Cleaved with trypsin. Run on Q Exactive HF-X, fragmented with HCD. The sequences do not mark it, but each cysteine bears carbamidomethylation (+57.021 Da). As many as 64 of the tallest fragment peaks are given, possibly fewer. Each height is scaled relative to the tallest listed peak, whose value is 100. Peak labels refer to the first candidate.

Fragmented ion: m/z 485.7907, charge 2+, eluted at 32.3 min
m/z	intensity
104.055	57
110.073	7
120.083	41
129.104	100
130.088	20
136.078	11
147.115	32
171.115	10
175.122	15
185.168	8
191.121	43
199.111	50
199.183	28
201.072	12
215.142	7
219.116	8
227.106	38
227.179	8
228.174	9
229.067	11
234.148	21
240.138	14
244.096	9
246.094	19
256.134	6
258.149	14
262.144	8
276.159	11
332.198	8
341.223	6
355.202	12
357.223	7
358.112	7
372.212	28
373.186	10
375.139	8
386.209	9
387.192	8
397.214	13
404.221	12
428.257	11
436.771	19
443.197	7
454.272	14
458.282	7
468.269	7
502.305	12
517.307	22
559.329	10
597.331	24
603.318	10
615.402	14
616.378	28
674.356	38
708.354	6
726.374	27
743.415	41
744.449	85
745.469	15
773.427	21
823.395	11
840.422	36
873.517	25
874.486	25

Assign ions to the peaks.
147.115 [y1 +K], 276.159 [y2 +E], 404.221 [y3 +Q], 517.307 [y4 +I], 616.378 [y5 +V], 873.517 [y7 +EK], 227.106 [b2 +PE], 355.202 [b3 +K], 454.272 [b4 +V], 129.104 [y1-H2O], 130.088 [y1-NH3], 258.149 [y2-H2O], 386.209 [y3-H2O], 387.192 [y3-NH3], 428.257 [y7-H2O^2], 199.111 [a2], 341.223 [internal VIQ]

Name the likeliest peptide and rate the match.
PEKVIQEK
Estimated confidence: almost certain, 99%